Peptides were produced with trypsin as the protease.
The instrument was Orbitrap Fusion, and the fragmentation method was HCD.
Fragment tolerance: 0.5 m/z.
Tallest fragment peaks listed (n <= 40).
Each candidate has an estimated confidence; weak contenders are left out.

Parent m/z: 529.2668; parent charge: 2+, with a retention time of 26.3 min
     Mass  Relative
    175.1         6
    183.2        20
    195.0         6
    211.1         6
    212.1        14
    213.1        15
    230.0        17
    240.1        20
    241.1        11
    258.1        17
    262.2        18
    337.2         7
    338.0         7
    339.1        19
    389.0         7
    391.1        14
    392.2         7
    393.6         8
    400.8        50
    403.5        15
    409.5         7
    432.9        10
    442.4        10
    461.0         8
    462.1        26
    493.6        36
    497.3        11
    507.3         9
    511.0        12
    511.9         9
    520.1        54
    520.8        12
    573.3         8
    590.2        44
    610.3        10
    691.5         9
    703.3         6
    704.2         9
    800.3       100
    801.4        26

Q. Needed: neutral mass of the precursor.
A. 1056.519 Da. Working: subtract the proton mass 1.00728 from the m/z, then multiply by 2.

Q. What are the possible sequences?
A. QEPLQAESR
Estimated confidence: high
Other possibilities: none

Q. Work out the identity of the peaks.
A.
* 175.1 = y1
* 230.0 = a2
* 240.1 = b2-H2O
* 258.1 = b2
* 262.2 = y2
* 337.2 = b3-H2O
* 338.0 = b3-NH3
* 391.1 = y3
* 400.8 = y7++
* 462.1 = y4
* 520.1 = precursor-H2O++
* 573.3 = y5-NH3
* 590.2 = y5
* 703.3 = y6
* 800.3 = y7
* 801.4 = y7 isotope

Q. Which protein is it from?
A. Type I restriction enzyme endonuclease subunit (hsdR, D6GQR3), residues 339 to 347.

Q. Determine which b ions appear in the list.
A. b2.

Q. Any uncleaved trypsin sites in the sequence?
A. No.

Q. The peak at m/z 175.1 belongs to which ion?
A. m/z: 175.1 | Ion: y1 | Description: the last residue (R), charge 1+